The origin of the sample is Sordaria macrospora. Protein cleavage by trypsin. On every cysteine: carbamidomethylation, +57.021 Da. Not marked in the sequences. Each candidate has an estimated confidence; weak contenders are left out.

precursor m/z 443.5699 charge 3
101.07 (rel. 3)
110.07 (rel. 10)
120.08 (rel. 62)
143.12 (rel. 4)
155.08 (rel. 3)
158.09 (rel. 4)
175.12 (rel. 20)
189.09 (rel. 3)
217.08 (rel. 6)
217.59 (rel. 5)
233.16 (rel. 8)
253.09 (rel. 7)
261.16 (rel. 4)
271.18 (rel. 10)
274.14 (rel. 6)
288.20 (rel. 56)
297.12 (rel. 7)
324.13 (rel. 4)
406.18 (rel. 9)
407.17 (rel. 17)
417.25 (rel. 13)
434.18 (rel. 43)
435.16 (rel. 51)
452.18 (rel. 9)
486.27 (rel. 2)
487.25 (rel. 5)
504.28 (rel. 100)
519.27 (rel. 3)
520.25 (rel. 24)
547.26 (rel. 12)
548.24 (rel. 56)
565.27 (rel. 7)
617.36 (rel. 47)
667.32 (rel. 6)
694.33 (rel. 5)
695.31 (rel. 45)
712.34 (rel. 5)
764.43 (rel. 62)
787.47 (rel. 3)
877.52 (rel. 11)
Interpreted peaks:
175.12 → y1 +R
288.20 → y2 +I
417.25 → y3 +E
504.28 → y4 +S
617.36 → y5 +I
764.43 → y6 +F
877.52 → y7 +I
452.18 → b4
565.27 → b5 +I
712.34 → b6 +F
158.09 → y1-NH3
271.18 → y2-NH3
486.27 → y4-H2O
487.25 → y4-NH3
297.12 → b3-H2O
434.18 → b4-H2O
435.16 → b4-NH3
217.59 → b4-H2O^2+
547.26 → b5-H2O
548.24 → b5-NH3
274.14 → b5-H2O^2+
694.33 → b6-H2O
695.31 → b6-NH3
101.07 → a1
189.09 → internal-SE-CO
217.08 → internal-SE
233.16 → internal-IF-CO
253.09 → internal-DH
261.16 → internal-IF
324.13 → internal-ADH
110.07 → Imm-H
120.08 → Imm-F
Top hit: QADHIFISEIR
Posterior probability: 99%
Mods: none | Molecular formula: C59H93N17O18 | Theoretical neutral mass: 1327.6884 Da | Error: -0.4 ppm | Backbone bonds with an ion: 7 of 10 | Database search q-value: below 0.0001 | Protein match: GMP synthase [glutamine-hydrolyzing] (SMACR_09163, A0A8S8ZY63) | Order not shown by the fragments: Q1-H4